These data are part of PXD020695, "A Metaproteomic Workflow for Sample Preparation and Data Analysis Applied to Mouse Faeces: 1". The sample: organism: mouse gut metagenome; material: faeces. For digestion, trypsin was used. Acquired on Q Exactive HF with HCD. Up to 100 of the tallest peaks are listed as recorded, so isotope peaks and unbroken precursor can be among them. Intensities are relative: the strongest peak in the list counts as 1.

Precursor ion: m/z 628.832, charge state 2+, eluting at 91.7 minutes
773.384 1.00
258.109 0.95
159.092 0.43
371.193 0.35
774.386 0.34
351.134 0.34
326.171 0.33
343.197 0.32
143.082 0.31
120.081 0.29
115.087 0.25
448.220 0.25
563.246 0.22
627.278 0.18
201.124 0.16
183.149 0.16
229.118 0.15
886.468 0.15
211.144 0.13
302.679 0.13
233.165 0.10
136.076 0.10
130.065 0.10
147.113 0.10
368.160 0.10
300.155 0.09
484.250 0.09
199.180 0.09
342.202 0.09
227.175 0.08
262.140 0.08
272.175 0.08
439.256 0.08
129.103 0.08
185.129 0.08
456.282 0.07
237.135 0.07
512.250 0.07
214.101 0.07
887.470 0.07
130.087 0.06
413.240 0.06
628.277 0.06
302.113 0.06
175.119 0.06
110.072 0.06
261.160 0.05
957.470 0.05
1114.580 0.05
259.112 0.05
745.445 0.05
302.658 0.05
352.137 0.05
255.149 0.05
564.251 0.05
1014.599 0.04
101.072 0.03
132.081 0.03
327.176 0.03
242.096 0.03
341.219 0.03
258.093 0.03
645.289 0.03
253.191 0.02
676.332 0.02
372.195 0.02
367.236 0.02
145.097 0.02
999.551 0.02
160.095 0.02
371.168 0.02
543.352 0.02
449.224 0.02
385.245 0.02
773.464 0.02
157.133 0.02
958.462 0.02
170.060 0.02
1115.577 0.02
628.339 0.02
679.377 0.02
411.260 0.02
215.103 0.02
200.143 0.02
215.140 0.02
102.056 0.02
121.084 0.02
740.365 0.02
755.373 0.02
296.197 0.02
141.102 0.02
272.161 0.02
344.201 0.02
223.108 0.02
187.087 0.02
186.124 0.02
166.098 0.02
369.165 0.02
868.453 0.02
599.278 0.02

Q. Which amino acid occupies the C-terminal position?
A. The residue is lysine (K).

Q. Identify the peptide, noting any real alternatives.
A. AADLLPIDWDK (very high, 99%)

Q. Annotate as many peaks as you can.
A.
| m/z | ion |
|---|---|
| 115.087 | a(2) |
| 129.103 | y(1)-H2O |
| 130.087 | y(1)-NH3 |
| 143.082 | b(2) |
| 147.113 | y(1) |
| 159.092 | imm. W |
| 160.095 | imm. W isotope |
| 183.149 | LP-CO internal |
| 199.180 | LL-CO internal |
| 201.124 | DL-CO internal |
| 211.144 | LP internal |
| 227.175 | LL internal |
| 229.118 | DL internal |
| 258.109 | b(3) |
| 259.112 | b(3) isotope |
| 262.140 | y(2) |
| 300.155 | ADL internal |
| 302.113 | DW internal |
| 326.171 | PID internal |
| 327.176 | PID internal isotope |
| 342.202 | DLL internal |
| 343.197 | a(4) |
| 344.201 | a(4) isotope |
| 371.193 | b(4) |
| 372.195 | b(4) isotope |
| 413.240 | ADLL internal |
| 439.256 | DLLP internal |
| 448.220 | y(3) |
| 449.224 | y(3) isotope |
| 512.250 | PIDW internal |
| 563.246 | y(4) |
| 564.251 | y(4) isotope |
| 627.278 | PIDWD internal |
| 628.277 | PIDWD internal isotope |
| 676.332 | y(5) |
| 755.373 | y(6)-H2O |
| 773.384 | y(6) |
| 774.386 | y(6) isotope |
| 868.453 | y(7)-H2O |
| 886.468 | y(7) |
| 887.470 | y(7) isotope |
| 999.551 | y(8) |
| 1114.580 | y(9) |
| 1115.577 | y(9) isotope |